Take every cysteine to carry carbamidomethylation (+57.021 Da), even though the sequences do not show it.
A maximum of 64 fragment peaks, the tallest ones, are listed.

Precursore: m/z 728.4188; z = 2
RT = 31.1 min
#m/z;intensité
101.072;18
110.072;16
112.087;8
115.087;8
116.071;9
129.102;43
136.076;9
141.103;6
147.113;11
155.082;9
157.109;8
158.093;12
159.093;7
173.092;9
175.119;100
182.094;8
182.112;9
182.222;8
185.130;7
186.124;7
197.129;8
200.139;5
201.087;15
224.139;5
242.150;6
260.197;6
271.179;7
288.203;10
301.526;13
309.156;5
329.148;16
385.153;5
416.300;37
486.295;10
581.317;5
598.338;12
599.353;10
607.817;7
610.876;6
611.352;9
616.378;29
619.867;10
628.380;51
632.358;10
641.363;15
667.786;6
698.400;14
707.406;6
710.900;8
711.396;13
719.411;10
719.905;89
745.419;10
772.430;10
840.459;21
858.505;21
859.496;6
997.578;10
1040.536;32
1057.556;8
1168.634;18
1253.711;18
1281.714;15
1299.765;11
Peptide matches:
1. AEQLRLEAEKLR	secure
Calculated monoisotopic mass: 1454.8205 Da; Precursor mass error: +1.7 ppm; Observed mass: 1454.823 Da; Order taken from the database: A1-E2, L4-R5, A8-E9
Assignments: 175.119 -> y1+, 288.203 -> y2+, 416.300 -> y3+, 616.378 -> y5+, 745.419 -> y6+, 858.505 -> y7+, 628.380 -> y10++, 201.087 -> b2+, 329.148 -> b3+, 598.338 -> b5+, 840.459 -> b7+, 1040.536 -> b9+, 1168.634 -> b10+, 1281.714 -> b11+, 641.363 -> b11++, 157.109 -> y1-H2O+, 158.093 -> y1-NH3+, 271.179 -> y2-NH3+, 599.353 -> y5-NH3+, 997.578 -> y8-NH3+, 619.867 -> y10-NH3++, 632.358 -> b11-H2O++, 173.092 -> a2+, 719.411 -> prec-H2O++, 719.905 -> prec-NH3++, 242.150 -> int(QL), 101.072 -> Q immonium, 112.087 -> R-NH3 immonium

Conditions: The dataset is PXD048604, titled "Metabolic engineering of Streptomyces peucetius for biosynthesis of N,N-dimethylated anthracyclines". The sample was prepared from Streptomyces peucetius subsp. caesius. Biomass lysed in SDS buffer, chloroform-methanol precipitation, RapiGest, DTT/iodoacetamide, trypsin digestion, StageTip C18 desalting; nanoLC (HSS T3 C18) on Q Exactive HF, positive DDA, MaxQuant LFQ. Protein cleavage by trypsin. Mass spectrometer: Q Exactive HF. Fragmentation method: HCD.